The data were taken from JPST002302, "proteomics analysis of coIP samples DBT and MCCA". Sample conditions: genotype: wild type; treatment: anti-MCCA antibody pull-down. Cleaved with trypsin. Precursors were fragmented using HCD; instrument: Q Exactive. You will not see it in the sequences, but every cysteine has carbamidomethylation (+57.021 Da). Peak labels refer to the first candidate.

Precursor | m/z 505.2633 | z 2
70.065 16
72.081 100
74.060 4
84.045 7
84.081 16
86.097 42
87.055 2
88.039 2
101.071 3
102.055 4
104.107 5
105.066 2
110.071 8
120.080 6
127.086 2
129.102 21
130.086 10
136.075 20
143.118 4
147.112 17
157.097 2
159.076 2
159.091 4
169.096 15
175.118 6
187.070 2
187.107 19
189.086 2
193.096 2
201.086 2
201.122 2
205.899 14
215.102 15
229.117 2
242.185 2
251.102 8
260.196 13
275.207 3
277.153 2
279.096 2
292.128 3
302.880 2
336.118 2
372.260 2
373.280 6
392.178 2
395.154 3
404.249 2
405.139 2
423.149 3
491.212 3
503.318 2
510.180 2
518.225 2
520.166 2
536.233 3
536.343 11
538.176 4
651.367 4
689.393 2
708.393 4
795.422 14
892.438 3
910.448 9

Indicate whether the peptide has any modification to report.
Yep: deamidation on N5.

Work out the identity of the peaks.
{"y1 +K": 147.11, "y2 +L": 260.20, "y3 +I": 373.28, "y4 +Y": 536.34, "y5 +N(deam)": 651.37, "y6 +G": 708.39, "y7 +S": 795.42, "y8 +D": 910.45, "b2 +VD": 215.10, "y1-H2O": 129.10, "y1-NH3": 130.09, "y2-H2O": 242.19, "y8-H2O": 892.44, "a2": 187.11, "N(deam)Y-CO internal": 251.10, "YI internal": 277.15, "N(deam)Y internal": 279.10, "GN(deam)Y internal": 336.12, "N(deam)YI internal": 392.18, "SGN(deam)Y internal": 423.15, "imm(V)": 72.08, "imm(K-NH3)": 84.08, "imm(L/I)": 86.10, "imm(D)": 88.04, "imm(Y)": 136.08}

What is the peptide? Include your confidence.
VDSGN(deam)YILK
Reliability: confident, 99%
Runners-up: none close

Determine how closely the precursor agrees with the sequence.
The m/z should be 505.2637 in theory, so the error is -0.7 ppm.

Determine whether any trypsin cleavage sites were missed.
Zero missed sites.

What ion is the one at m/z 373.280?
That's y3 at m/z 373.280, in other words the last 3 residues (ILK), charge 1+.

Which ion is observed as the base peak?
The ion observed at m/z 72.081 is imm(V). It represents the immonium ion of valine.